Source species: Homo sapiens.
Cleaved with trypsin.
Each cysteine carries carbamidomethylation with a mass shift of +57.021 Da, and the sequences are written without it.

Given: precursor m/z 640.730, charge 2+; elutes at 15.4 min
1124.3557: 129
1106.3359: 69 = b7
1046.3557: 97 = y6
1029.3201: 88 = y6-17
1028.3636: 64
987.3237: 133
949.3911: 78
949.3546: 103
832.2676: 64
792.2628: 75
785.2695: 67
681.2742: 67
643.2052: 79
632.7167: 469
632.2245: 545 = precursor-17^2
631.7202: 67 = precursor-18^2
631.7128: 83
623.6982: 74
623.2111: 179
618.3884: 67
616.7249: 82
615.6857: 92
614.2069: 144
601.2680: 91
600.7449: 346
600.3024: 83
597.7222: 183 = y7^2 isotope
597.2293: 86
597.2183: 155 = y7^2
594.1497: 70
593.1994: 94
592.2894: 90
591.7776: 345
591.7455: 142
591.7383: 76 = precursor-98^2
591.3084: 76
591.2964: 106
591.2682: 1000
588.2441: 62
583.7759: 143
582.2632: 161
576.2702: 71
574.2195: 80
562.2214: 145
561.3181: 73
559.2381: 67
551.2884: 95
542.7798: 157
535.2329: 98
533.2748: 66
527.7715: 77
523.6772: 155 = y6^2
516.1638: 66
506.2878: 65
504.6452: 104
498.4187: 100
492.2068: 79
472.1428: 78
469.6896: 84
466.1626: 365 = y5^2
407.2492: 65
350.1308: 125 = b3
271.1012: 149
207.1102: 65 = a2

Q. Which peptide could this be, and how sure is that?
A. SFDY[Phospho]NY[Phospho]RR (prob. 0.99)

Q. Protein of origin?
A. Serine/arginine-rich splicing factor 10 (SRSF10, O75494), residues 133 to 140.

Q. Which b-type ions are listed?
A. b3 and b7.

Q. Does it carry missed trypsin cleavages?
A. 1, on the C-terminal side of R7.

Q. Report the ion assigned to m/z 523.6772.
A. m/z 523.6772, ion y6^2, the last 6 residues (DYNYRR), charge 2+.